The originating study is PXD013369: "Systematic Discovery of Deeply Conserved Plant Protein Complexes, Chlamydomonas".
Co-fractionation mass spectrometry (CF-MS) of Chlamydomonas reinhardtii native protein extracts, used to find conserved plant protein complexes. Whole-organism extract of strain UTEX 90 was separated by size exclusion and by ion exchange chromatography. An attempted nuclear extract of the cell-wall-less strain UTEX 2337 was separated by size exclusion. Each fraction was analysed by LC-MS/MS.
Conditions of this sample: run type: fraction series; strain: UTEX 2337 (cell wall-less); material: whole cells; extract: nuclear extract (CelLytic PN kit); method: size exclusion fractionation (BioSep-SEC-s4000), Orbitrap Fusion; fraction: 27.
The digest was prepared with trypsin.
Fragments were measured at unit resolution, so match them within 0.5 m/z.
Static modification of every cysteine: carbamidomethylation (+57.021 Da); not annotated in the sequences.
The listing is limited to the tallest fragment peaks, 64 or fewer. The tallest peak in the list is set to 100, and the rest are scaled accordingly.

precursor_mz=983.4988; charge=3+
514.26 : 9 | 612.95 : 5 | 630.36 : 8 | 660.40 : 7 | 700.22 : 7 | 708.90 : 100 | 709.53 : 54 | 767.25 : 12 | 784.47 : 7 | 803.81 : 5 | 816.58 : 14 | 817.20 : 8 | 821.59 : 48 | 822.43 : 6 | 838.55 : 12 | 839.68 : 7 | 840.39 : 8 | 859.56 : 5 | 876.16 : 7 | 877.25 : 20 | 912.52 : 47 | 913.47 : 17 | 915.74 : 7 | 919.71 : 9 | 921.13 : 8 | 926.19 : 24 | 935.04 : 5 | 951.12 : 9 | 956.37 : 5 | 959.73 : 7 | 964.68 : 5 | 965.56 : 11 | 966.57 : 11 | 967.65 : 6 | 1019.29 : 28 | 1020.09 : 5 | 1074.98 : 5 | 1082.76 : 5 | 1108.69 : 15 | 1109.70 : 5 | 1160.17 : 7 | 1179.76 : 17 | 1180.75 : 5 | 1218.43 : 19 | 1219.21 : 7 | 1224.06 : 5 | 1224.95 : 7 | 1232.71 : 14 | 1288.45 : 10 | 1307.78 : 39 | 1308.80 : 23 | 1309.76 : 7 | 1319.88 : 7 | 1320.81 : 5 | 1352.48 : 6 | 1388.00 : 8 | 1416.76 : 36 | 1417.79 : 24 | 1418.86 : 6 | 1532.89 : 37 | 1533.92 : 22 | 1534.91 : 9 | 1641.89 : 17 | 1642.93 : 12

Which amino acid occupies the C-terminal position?
R (arginine).

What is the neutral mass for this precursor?
Computed: 2947.475 Da. Method: (m/z − 1.00728) × 3.

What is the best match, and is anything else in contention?
RLEDAQAQPVAQPQPPQQQAHQQQAR (confident)

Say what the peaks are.
514.26 (b4); 630.36 (y5); 660.40 (y11 2+); 708.90 (y12 2+); 767.25 (b14 2+); 784.47 (b7); 816.58 (b22 3+); 821.59 (y14 2+); 838.55 (y7); 839.68 (y7 13C); 912.52 (b8); 913.47 (b8 13C); 921.13 (y16 2+); 966.57 (y8); 967.65 (y8 13C); 1019.29 (y18 2+); 1082.76 (b20-H2O 2+); 1108.69 (b10); 1109.70 (b10 13C); 1160.17 (b21 2+); 1179.76 (b11); 1180.75 (b11 13C); 1218.43 (y22 2+); 1288.45 (b23 2+); 1307.78 (b12); 1308.80 (b12 13C); 1319.88 (y11); 1320.81 (y11 13C); 1352.48 (b24 2+); 1388.00 (b25 2+ or y25-H2O 2+); 1416.76 (y12); 1417.79 (y12 13C); 1532.89 (b14); 1533.92 (b14 13C); 1641.89 (y14); 1642.93 (y14 13C)